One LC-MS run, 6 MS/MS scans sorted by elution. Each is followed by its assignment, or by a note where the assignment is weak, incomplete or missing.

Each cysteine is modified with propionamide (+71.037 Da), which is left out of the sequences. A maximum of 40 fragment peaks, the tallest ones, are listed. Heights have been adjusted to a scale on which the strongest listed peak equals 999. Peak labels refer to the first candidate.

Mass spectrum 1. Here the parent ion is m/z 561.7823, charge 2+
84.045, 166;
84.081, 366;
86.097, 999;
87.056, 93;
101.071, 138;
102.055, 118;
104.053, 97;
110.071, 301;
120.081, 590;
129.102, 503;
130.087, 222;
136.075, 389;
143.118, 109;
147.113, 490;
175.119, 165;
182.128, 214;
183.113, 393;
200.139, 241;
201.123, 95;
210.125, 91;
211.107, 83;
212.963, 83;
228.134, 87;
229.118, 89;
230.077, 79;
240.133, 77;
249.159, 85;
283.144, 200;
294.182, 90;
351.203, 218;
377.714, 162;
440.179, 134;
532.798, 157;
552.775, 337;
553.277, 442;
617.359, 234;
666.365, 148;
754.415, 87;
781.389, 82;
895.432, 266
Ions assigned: 84.045 immonium Q-NH3, 84.081 immonium K-NH3, 86.097 immonium L/I, 87.056 immonium N, 101.071 a1, 120.081 immonium F, 129.102 y1-H2O, 130.087 y1-NH3, 147.113 y1, 200.139 a2, 201.123 DI-CO internal, 210.125 b2-H2O, 211.107 b2-NH3, 228.134 b2, 229.118 DI internal, 230.077 ND internal, 294.182 y2, 351.203 y3, 440.179 b4-NH3, 552.775 p-H2O++, 553.277 y4, 666.365 y5, 781.389 y6, 895.432 y7
Best match: QVNDIW[Oxidation]GFK (confidence 0.75)

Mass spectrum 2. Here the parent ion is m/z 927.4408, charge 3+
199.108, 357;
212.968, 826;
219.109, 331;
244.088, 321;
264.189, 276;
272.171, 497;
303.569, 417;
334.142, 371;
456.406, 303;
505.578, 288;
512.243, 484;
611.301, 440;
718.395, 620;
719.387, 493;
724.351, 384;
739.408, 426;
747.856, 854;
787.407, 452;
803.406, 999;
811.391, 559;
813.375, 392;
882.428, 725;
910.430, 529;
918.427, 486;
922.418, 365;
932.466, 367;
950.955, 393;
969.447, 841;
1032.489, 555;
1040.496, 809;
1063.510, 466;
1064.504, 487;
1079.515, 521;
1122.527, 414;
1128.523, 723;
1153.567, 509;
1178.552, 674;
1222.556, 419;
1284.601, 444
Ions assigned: 512.243 y10-NH3++, 724.351 y6, 747.856 y14-NH3++, 811.391 y7, 882.428 y8, 969.447 y9, 1040.496 y10, 1153.567 y11, 1284.601 y12
Best match: WSPTGPGTSN[Deamidated]PNANLMLASASFDSTVR at M+1 (confidence 0.25); alternatively WSPTGPGTSNPN[Deamidated]ANLMLASASFDSTVR at M+1 (confidence 0.20); alternatively WSPTGPGTSNPNANLMLASASFDSTVR at M+2 (confidence 0.20); alternatively WSPTGPGTSNPNAN[Deamidated]LMLASASFDSTVR at M+1 (confidence 0.20)

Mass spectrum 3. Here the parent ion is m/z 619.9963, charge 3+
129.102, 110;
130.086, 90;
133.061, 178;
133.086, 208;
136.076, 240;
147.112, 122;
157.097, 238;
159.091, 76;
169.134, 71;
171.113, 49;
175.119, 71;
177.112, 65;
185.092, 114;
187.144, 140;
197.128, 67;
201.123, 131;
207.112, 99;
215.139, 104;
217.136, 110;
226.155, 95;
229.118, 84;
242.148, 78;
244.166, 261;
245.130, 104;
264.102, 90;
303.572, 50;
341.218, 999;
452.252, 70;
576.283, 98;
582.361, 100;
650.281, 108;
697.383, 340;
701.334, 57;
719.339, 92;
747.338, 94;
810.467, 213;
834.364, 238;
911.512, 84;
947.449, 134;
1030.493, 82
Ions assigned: 129.102 y1-H2O, 130.086 y1-NH3, 147.112 y1, 157.097 a2, 171.113 y3++, 185.092 b2, 187.144 LT-CO internal, 197.128 LT-H2O internal, 201.123 DL-CO internal, 215.139 LT internal, 226.155 y2-H2O, 229.118 DL internal, 242.148 LQ internal, 244.166 y2, 245.130 PF internal, 341.218 y3, 452.252 y4-NH3, 576.283 b5, 582.361 y5, 650.281 PFFE[Methyl]D internal, 697.383 y6, 701.334 b6-H2O, 719.339 b6, 747.338 PPFFE[Methyl]D internal, 810.467 y7, 834.364 b7, 911.512 y8, 947.449 b8, 1030.493 b9-H2O
Best match: SPPFFE[Methyl]DLTLDLQPPK (confidence 0.90)
PTMs: methylation on E6
Elemental formula: C88H132N18O26
Intensity explained: 78%

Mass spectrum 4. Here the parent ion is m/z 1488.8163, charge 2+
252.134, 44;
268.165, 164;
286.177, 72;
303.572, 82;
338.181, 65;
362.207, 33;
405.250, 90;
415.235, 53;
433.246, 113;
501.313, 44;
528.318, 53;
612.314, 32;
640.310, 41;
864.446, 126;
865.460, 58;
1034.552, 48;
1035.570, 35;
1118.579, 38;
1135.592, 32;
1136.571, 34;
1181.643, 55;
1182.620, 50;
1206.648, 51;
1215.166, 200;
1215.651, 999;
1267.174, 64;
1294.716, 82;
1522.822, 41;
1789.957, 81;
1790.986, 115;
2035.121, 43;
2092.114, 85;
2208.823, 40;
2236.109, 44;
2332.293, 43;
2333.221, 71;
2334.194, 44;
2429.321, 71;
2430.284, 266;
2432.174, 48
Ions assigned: 252.134 PPG internal, 268.165 b3-H2O, 286.177 b3, 338.181 y2, 362.207 TLF internal, 405.250 a4, 415.235 b4-H2O, 433.246 b4, 528.318 b5-H2O, 864.446 y8, 1034.552 y10, 1181.643 y11, 1206.648 y24-NH3++, 1215.166 y24++, 1294.716 y12, 1522.822 y14, 1789.957 y17, 2429.321 y24
Best match: ATLFLPPGSGPFPGIIDIFGIGGGLLEYR at M+2 (confidence 0.90)
PTMs: none
Elemental formula: C143H216N32O37
Intensity explained: 38%

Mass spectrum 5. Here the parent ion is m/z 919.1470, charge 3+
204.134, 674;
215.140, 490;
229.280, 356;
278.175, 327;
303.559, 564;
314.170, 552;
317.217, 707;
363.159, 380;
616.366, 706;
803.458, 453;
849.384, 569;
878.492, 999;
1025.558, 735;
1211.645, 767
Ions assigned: 204.134 y2, 314.170 b3, 317.217 y3, 616.366 y6, 878.492 y8, 1025.558 y9, 1211.645 y10
Best match: EALLNGLVATEVWM[Oxidation]WFYVGEIIGK at M+1 (confidence 0.75); alternatively EALLN[Deamidated]GLVATEVWM[Oxidation]WFYVGEIIGK (confidence 0.10); alternatively EALLNGLVATEVW[Oxidation]MWFYVGEIIGK at M+1 (confidence 0.05)

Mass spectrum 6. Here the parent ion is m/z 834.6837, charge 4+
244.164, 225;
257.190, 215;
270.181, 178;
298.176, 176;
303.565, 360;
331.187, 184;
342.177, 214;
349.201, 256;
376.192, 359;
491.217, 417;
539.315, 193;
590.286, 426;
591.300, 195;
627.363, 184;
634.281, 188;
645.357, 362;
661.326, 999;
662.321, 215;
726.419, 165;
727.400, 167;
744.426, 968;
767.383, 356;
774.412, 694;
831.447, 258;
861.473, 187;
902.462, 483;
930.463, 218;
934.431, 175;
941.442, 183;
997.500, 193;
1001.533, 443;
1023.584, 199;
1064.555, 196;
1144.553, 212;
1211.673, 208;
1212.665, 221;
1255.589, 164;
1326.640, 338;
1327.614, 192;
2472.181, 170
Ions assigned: 270.181 a3, 298.176 b3, 376.192 y3, 491.217 y4, 539.315 PSLLQ internal, 590.286 y5, 645.357 b6, 661.326 y6, 726.419 b7-H2O, 744.426 b7, 774.412 y7, 902.462 y8, 1001.533 y9, 1023.584 b10-H2O, 1211.673 y11
Best match: SPLSFLVPSLLQFTFSEDDPIVQIAVDNSR at M+1 (confidence 0.80); alternatively SPLSFLVPSLLQ[Deamidated]FTFSEDDPIVQIAVDNSR (confidence 0.10)

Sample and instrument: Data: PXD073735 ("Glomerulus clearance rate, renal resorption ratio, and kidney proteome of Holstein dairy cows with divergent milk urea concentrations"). The sample derives from Bos taurus. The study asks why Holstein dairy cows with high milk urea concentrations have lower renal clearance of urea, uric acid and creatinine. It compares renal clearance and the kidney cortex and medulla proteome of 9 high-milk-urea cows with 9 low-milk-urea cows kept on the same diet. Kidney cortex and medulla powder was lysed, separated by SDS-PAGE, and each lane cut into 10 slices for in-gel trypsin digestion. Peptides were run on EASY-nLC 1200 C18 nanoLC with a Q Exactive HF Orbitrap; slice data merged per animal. The sample: strain: German Holstein; material: kidney cortex and medulla; medium: total mixed ration, 15% crude protein. Digestion enzyme: trypsin. Acquired on Q Exactive HF.